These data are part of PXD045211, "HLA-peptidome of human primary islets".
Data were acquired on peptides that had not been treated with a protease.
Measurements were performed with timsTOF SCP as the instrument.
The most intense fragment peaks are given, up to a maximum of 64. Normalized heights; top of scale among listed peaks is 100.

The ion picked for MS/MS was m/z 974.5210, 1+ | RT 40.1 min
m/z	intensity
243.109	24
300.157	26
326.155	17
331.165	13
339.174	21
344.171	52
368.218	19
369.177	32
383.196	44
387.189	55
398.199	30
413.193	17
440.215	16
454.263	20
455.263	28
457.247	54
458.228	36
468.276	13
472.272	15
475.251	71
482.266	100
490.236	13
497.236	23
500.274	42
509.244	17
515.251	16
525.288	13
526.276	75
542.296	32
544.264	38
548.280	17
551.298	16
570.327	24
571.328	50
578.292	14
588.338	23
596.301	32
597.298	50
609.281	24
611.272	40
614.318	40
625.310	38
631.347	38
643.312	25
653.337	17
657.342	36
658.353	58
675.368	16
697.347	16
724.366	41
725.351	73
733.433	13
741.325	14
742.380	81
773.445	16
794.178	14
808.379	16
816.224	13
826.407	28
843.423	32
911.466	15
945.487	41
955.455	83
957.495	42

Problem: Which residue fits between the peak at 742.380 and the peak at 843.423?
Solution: The observed gap, 101.043, agrees with the residue mass of threonine (T), 101.048.

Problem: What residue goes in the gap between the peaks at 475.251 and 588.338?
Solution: The two peaks differ by 113.087; this matches leucine or isoleucine (L/I), residue mass 113.084.

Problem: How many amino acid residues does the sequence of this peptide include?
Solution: Peptide length = 9 residues.

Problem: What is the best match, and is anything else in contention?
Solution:
* AEVSINQTI (very strong, 99%)

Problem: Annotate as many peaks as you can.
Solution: b5-H2O 482.266 | b7 742.380 | b7-NH3 725.351 | y4 475.251 | b4 387.189 | y4-H2O 457.247 | precursor-NH3 957.495 | b5 500.274 | b7-H2O 724.366 | b6 614.318 | y4-NH3 458.228 | b4-H2O 369.177 | b6-H2O 596.301 | b8 843.423 | b3 300.157 | int. NQ 243.109 | y5-H2O 570.327 | y5 588.338 | y6 675.368 | a5 472.272

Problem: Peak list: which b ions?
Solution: b3, b4, b5, b6, b7 and b8.

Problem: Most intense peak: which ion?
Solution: It is b5-H2O at m/z 482.266: the first 5 residues (AEVSI), charge 1+ after loss of water.

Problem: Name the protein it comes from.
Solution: Nesprin-2 (SYNE2, Q8WXH0), residues 5639 to 5647.